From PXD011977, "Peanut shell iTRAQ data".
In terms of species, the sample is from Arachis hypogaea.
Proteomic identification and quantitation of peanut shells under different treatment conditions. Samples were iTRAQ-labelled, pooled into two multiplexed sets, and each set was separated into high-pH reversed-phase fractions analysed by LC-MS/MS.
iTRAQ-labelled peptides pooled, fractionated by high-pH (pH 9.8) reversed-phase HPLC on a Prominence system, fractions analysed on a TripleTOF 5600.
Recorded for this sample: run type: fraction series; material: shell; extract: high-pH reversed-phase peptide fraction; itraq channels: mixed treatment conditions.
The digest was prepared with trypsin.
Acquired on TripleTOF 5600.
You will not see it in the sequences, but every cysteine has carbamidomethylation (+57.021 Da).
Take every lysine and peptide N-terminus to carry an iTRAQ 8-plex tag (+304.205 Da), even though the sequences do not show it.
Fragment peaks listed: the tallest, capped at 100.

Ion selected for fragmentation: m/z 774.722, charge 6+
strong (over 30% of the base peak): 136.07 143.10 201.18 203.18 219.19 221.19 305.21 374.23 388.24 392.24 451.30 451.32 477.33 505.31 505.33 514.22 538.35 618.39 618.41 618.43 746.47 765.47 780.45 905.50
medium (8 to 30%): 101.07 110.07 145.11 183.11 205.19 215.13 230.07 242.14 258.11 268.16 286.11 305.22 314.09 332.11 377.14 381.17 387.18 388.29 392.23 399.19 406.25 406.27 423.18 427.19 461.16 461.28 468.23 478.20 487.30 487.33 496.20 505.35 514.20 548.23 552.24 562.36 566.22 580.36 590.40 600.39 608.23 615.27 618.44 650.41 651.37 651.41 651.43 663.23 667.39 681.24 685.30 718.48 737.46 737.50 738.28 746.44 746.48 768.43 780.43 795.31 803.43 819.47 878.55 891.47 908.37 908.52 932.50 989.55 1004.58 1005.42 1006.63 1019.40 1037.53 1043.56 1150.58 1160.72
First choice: SLLQIGGGENEHNPLTMSDEQILEQIYSTHVHTDTK - 0.90
Chemical formula: C186[13C]14H320N54[15N]2O68S
Protein: Protein SIEVE ELEMENT OCCLUSION B (DS421_19g660000, A0A6B9V9X0)
Organism: Arachis hypogaea
Precursor neutral mass: 4642.288 Da
Residues whose order the peaks leave open: I5-L15, T16-Q25, I26-H30, D34-T35
Peak assignments: imm. Q at 101.07; imm. H at 110.07; imm. Y at 136.07; b1 at 392.24; y1 at 451.32; a2 at 477.33; b2 at 505.33; b3-H2O at 600.39; b3 at 618.41; y3 at 667.39; a4 at 718.48; b4 at 746.47; y4 at 768.43; y11^2+ at 803.43; y5 at 905.50; b15^2+ at 932.50; y6 at 1004.58